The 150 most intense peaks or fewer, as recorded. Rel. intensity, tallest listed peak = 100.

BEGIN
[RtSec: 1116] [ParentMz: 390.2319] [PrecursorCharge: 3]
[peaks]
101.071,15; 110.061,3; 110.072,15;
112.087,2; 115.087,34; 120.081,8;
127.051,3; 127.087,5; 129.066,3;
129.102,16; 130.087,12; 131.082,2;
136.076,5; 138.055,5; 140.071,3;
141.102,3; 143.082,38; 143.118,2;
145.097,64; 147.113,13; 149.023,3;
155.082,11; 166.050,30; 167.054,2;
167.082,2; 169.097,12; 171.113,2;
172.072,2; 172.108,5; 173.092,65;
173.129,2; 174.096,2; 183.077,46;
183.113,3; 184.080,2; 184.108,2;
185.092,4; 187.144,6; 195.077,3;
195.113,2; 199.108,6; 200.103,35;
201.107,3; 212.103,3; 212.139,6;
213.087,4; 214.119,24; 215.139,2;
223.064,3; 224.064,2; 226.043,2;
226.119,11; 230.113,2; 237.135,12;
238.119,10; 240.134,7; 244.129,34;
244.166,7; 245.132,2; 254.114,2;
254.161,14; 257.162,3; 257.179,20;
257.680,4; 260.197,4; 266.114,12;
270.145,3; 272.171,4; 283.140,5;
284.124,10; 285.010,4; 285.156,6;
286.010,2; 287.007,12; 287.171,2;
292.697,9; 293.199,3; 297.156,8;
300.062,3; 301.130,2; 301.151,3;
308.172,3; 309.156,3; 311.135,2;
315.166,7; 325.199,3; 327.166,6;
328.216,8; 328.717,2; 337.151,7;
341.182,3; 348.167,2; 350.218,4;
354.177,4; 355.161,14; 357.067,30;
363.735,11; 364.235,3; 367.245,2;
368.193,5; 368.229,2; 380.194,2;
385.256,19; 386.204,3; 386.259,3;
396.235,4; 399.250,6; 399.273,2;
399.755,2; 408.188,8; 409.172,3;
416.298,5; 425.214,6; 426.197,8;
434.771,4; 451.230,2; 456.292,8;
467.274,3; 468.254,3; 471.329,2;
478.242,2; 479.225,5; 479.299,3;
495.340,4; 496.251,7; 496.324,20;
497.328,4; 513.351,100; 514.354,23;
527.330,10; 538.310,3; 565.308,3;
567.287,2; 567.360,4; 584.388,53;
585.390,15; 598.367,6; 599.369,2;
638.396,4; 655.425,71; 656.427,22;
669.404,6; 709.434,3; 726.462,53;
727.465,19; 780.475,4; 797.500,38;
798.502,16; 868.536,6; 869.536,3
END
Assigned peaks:
y4: 513.351
y6: 655.425
int(TA): 173.092
int(TA-28): 145.097
y5: 584.388
y7: 726.462
b2-17: 183.077
int(AA): 143.082
y8: 797.500
b2: 200.103
int(TAA): 244.129
int(AA-28): 115.087
int(AAA): 214.119
y4 iso1: 514.354
y6 iso1: 656.427
y4^2+: 257.179
y4-17: 496.324
y7 iso1: 727.465
y8 iso1: 798.502
y1-18: 129.102
y5 iso1: 585.390
Q immonium: 101.071
b4-17: 355.161
int(PR): 254.161
y1: 147.113
int(AP): 169.097
y1-17: 130.087
y7^2+: 363.735
int(TA-18): 155.082
int(TAA-18): 226.119
b3-17: 284.124
y5^2+: 292.697
y6^2+: 328.216
b5-17: 426.197
int(AAP): 240.134
int(TAAA): 315.166
b6-18: 496.251
int(AAAA): 285.156
b5-18: 425.214
y8^2+: 399.250
y9: 868.536
y3: 416.298
b3-18: 283.140
a2: 172.108
y6-17: 638.396
b4-18: 354.177
y4-17 iso1: 497.328
y2: 260.197
int(AAPR): 396.235
y4-18: 495.340
y5-17: 567.360
y4^2+ iso1: 257.680
y9^2+: 434.771
y8-17: 780.475
y7-17: 709.434
y7^2+ iso1: 364.235
b3: 301.151
int(APR): 325.199
int(QT-18): 212.103
int(AP-28): 141.102
y9 iso1: 869.536
y5^2+ iso1: 293.199
b2 iso1: 201.107
y8^2+ iso1: 399.755
y3-17: 399.273
int(TA) iso1: 174.096
int(TAA) iso1: 245.132
int(QT): 230.113
b2-17 iso1: 184.080
R-17 immonium: 112.087
int(PRI): 367.245
b7-18: 567.287
y6^2+ iso1: 328.717
Call: AQTAAAAAPRIK (98%)
Modifications: none; Calculated monoisotopic mass: 1167.6724 Da; Explained intensity: 74%; Bond coverage: 10 of 11; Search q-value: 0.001; Protein match: Succinate dehydrogenase [ubiquinone] iron-sulfur subunit, mitochondrial (Sdhb, Q9CQA3); Position in protein: 31-42; Species: Mus musculus; Termini: one end was not made by the enzyme; Residues the ladder does not order: A1-Q2

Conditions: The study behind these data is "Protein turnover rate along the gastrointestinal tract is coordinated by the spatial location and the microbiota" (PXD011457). Derived from Mus musculus. The sample: fraction: SAX fraction pH 11. Digestion was done with trypsin. The data were collected using HCD fragmentation.